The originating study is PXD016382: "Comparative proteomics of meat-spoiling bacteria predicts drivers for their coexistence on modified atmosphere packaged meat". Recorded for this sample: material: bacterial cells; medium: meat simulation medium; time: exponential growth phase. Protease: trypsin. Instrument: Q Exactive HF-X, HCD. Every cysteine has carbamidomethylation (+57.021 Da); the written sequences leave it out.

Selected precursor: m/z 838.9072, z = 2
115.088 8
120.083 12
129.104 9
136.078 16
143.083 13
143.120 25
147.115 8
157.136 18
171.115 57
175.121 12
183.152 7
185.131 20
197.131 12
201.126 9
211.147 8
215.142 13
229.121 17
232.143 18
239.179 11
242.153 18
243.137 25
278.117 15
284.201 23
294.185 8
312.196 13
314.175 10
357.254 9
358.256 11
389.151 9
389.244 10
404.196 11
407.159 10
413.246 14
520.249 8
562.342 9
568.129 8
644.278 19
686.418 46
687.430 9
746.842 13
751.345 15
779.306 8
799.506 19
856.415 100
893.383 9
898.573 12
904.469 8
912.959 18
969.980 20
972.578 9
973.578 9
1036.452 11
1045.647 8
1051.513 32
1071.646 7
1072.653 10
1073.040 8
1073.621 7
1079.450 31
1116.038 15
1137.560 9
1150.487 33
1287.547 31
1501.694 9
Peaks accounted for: 157.136: a2, 175.121: y1, 185.131: b2, 232.143: y2, 404.196: y4, 413.246: b4, 746.842: y13(2+), 779.306: y7, 1036.452: y9
Candidate peptides:
1) AIIDEVEKEMN(deam)GDGR | 80%